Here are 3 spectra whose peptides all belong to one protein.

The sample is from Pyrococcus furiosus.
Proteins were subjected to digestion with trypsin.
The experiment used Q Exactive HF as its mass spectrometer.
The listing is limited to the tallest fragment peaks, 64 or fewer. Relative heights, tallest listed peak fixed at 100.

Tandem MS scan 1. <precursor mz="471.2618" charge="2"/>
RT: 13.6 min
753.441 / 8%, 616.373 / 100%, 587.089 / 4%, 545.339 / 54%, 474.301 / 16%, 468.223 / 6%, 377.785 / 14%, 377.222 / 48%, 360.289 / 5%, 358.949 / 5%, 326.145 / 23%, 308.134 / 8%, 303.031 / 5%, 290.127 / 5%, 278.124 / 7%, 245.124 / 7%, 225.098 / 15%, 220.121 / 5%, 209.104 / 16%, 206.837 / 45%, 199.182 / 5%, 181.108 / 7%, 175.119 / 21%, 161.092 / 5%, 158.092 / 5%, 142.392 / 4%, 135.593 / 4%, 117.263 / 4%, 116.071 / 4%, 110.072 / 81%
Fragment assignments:
- y1, 175.119
- y4, 474.301
- y5, 545.339
- y6, 616.373
- y7, 753.441
- y7²⁺, 377.222
- b3, 326.145
- b5, 468.223
- y1-NH3, 158.092
- y2-NH3, 245.124
- b3-H2O, 308.134
- a2, 161.092
- HA-CO internal, 181.108
- HA internal, 209.104
- SH internal, 225.098
- imm. H, 110.072
Putative peptide: TSHAAIVSR 99%

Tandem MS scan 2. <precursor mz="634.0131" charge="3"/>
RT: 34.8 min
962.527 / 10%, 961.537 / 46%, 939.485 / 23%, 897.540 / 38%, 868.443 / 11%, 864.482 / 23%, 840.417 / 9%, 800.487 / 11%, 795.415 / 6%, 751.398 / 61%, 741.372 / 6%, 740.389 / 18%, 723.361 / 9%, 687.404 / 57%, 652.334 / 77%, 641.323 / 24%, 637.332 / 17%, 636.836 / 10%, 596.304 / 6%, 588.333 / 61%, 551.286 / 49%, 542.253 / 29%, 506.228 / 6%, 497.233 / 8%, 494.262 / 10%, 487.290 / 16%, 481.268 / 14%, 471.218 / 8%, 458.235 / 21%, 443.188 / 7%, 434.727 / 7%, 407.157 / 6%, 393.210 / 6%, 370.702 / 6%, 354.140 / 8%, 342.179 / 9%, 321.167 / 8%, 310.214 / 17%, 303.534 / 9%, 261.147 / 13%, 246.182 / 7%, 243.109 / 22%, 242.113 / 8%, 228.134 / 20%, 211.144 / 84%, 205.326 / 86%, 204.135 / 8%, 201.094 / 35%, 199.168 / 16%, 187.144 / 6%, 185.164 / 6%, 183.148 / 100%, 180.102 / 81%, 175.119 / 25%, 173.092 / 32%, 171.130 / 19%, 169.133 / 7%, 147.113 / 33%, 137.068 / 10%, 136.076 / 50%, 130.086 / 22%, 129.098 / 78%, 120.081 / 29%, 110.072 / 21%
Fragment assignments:
- y1, 147.113
- y2, 246.182
- y3, 393.210
- y4, 494.262
- y5, 551.286
- y6, 652.334
- y7, 751.398
- y8, 864.482
- y9, 961.537
- y9²⁺, 481.268
- b5, 443.188
- b6, 542.253
- b7, 641.323
- b8, 740.389
- b10, 868.443
- b11, 939.485
- y1-NH3, 130.086
- y6-CH4SO, 588.333
- y7-CH4SO, 687.404
- y8-CH4SO, 800.487
- y9-CH4SO, 897.540
- b8-NH3, 723.361
- a2, 173.092
- VAG internal, 228.134
- GGQ internal, 243.109
- PLV internal, 310.214
- TGTM[+15.9949] internal, 407.157
Putative peptide: AEGGQVVVAGAPLVTGTM[+15.9949]VK 99%

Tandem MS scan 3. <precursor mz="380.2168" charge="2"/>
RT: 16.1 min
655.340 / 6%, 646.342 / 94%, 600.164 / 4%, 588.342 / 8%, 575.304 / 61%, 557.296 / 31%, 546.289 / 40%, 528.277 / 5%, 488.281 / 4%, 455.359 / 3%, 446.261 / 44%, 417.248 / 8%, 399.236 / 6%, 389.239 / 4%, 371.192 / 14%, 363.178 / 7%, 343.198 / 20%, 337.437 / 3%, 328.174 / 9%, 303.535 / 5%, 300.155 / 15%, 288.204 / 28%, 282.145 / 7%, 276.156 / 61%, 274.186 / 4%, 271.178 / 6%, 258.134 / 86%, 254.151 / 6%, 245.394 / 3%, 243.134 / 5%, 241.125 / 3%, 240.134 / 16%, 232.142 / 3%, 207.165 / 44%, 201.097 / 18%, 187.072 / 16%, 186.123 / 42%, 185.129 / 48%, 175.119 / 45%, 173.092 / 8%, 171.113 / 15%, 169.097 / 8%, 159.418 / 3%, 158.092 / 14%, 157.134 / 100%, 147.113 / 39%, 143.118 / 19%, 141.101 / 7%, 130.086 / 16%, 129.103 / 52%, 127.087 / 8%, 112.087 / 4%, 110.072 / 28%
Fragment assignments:
- y1, 147.113
- y2, 276.156
- y3, 389.239
- y4, 446.261
- y5, 575.304
- y6, 646.342
- b2, 185.129
- b4, 371.192
- y1-H2O, 129.103
- y1-NH3, 130.086
- y5-H2O, 557.296
- a2, 157.134
- a4, 343.198
- GI-CO internal, 143.118
- GI internal, 171.113
- EG internal, 187.072
- IE internal, 243.134
- EGI-H2O internal, 282.145
- EGI internal, 300.155
Putative peptide: LAEGIEK 99%

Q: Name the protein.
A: Phosphoenolpyruvate synthase (ppsA, P42850).

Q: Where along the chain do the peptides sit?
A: TSHAAIVSR (440-448), AEGGQVVVAGAPLVTGTMVK (497-516), LAEGIEK (568-574).

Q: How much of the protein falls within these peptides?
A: Sequence coverage is 4% (36 of 817 residues).